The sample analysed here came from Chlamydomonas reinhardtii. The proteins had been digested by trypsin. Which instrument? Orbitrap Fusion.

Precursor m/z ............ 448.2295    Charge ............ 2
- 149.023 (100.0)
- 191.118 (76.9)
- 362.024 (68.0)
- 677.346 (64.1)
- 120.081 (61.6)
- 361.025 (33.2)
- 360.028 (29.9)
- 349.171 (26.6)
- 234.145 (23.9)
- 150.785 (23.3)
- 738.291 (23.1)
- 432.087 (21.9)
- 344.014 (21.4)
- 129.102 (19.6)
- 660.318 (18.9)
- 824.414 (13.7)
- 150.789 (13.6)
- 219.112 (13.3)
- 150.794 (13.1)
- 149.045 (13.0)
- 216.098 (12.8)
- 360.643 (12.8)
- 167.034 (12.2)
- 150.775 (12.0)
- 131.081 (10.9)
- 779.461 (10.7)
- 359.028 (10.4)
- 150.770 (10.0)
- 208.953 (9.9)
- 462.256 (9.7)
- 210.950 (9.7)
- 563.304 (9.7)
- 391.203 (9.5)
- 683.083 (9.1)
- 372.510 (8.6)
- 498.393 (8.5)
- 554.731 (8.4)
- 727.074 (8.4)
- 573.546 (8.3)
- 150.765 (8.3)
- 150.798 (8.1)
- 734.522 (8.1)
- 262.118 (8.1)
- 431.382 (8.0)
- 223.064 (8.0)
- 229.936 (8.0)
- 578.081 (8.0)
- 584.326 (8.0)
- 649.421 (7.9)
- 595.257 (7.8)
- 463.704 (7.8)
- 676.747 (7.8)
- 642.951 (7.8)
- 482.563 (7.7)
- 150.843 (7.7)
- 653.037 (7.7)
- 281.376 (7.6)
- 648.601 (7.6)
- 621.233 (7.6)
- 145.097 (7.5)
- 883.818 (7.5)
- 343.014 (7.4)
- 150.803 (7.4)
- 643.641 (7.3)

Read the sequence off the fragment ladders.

The precursor at m/z 448.2295 with charge 2+ has a neutral mass of 894.444 Da.

y ions: C-terminus first, starting mass water plus a proton (19.018):
y2 234.145: +215.127 = a gap, perhaps K + S
y3 349.171: +115.026 = D
y4 462.256: +113.085 = L/I
y5 563.304: +101.048 = T
y6 677.346: +114.042 = N
y7 824.414: +147.068 = F
Intact peptide (MH+) less the final y ion: 71.04 = A

Together the steps give AFNTLD(215.127 Da), with each open stretch written as its mass. Each L may be isoleucine.

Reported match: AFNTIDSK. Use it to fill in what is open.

215.127: SK, 215.127 by calculation
The whole peptide comes to 894.445 Da, against 894.444 measured.

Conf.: 99%
Peaks accounted for: a2 = 191.118, y6 = 677.346, immonium F = 120.081, y3 = 349.171, y2 = 234.145, y1-18 = 129.102, y6-17 = 660.318, y7 = 824.414, b2 = 219.112, y4 = 462.256, y5 = 563.304